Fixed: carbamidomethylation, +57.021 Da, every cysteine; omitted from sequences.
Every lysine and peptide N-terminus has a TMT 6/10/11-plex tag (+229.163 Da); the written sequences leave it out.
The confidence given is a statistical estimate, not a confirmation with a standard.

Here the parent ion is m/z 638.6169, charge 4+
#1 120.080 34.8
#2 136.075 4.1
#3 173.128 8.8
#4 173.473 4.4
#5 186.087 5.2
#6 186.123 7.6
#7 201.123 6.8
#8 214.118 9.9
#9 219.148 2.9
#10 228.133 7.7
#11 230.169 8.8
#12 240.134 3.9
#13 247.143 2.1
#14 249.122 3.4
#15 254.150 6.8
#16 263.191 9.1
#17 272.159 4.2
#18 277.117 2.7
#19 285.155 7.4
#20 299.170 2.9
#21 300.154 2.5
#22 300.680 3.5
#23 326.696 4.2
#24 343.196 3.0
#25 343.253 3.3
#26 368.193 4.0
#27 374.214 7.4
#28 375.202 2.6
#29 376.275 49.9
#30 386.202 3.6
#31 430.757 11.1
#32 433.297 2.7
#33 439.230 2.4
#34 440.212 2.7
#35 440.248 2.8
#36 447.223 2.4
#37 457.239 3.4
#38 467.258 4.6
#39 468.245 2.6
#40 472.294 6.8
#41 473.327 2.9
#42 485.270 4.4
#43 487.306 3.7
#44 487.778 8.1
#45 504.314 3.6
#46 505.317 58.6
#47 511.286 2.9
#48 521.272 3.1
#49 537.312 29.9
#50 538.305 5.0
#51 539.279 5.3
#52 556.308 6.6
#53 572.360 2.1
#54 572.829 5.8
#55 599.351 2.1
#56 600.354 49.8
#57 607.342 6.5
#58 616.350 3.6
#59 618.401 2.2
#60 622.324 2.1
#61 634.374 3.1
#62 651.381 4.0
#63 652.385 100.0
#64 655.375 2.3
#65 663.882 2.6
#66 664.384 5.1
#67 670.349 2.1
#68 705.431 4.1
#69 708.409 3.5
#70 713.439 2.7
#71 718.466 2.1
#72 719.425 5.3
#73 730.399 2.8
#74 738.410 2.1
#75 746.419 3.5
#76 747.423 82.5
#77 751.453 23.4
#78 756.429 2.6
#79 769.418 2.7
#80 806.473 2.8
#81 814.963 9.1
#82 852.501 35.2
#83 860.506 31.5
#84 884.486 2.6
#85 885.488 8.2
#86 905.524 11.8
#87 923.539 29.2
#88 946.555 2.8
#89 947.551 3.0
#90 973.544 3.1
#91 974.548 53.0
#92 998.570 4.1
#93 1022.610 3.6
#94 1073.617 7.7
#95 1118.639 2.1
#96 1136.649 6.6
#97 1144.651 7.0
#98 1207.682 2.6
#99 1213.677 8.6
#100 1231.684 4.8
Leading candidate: LEQFLNVASLANVATVFEK
Estimated confidence: 99%
Other possibilities: nothing close
Precursor error: -3.1 ppm | Backbone bonds with an ion: 18 of 18 | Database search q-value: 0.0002 | Protein: P-type Na(+) transporter (CTHT_0049790, G0SBC9) | Protein positions: 466-484 | Observed mass: 2550.438 Da
Fragment ions:
y1 376.275
y2 505.317
y3 652.385
y3^2 326.696
y4 751.453
y5 852.501
y6 923.539
y7 1022.610
y8 1136.649
y9 1207.682
b1 343.253
b2 472.294
b3 600.354
b4 747.423
b5 860.506
b6 974.548
b7 1073.617
b8 1144.651
b9 1231.684
y2-H2O 487.306
y3-H2O 634.374
y6-H2O 905.524
y8-H2O 1118.639
b4-NH3 730.399
b9-H2O 1213.677
a3 572.360
a4 719.425
a6 946.555
internal SL-CO 173.128
internal AN 186.087
internal NV-CO 186.123
internal SL 201.123
internal NV 214.118
internal VF-CO 219.148
internal LN 228.133
internal VF 247.143
internal FE-CO 249.122
internal ASL-H2O 254.150
internal ASL 272.159
internal FE 277.117
internal NVA 285.155
internal LAN 299.170
internal ASLA 343.196
internal FLN 375.202
internal SLAN 386.202
imm F 120.080
tag ion 230.169
a6 13C 947.551

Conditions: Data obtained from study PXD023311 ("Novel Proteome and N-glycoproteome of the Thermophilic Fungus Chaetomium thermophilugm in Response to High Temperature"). Taxon: Thermochaetoides thermophila. Recorded for this sample: strain: CGMCC 3.17990; material: mycelium; medium: CCM medium; time: 3 days growth; temperature: 30, 50 and 55 °C mixed in one TMT set; fraction: 9. enzyme=trypsin. Setup: Q Exactive Plus, HCD.